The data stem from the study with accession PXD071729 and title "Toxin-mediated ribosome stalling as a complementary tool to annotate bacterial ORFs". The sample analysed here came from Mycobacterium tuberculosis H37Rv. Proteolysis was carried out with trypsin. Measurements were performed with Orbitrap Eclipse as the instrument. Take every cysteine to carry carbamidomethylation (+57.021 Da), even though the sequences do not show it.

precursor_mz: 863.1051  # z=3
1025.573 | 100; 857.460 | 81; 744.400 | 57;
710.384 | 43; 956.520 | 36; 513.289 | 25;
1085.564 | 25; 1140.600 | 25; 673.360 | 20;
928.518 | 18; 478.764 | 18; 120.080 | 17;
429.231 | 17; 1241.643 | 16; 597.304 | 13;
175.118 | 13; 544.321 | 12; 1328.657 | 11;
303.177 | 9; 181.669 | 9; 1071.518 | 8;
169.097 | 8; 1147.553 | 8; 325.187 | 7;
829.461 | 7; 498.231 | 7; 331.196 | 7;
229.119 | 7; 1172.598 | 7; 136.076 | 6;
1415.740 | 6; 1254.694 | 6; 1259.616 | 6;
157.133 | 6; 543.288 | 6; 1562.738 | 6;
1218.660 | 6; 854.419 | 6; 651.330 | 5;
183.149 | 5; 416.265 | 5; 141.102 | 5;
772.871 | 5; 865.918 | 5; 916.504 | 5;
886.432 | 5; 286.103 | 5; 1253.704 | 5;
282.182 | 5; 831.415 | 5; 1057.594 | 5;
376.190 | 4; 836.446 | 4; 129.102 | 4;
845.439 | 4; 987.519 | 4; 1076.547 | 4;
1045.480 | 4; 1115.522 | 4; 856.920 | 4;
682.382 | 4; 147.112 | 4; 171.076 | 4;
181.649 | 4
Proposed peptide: REPDVLFVESSSTDPAIAEQIQR - near certain, 99%
Elemental formula: C111H179N31O40; Calculated mass: 2586.2926 Da; Precursor mass error: +0.4 ppm; Intensity explained: 80%; Bond coverage: 19 of 22; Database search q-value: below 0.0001; Source protein: Rhamnosyl O-methyltransferase (Rv2959c, P9WIM5); Location: 126-148; Protein's organism: Mycobacterium tuberculosis
Assigned peaks: 1025.573 y9; 857.460 b7; 744.400 y6; 710.384 b6; 956.520 b8; 513.289 y9^2+; 1085.564 b9; 1140.600 y10; 673.360 y5; 928.518 y8; 478.764 b8^2+; 120.080 F immonium; 429.231 b7^2+; 1241.643 y11; 597.304 b5; 175.118 y1; 544.321 y4; 1328.657 y12; 303.177 y2; 169.097 int(PA); 829.461 a7; 498.231 b4; 229.119 int(VE); 1172.598 b10; 1415.740 y13; 1259.616 b11; 543.288 b9^2+; 1562.738 b14; 416.265 y3; 141.102 int(PA-CO); 772.871 b14-H2O^2+; 865.918 b16^2+; 282.182 int(PAI); 856.920 b16-H2O^2+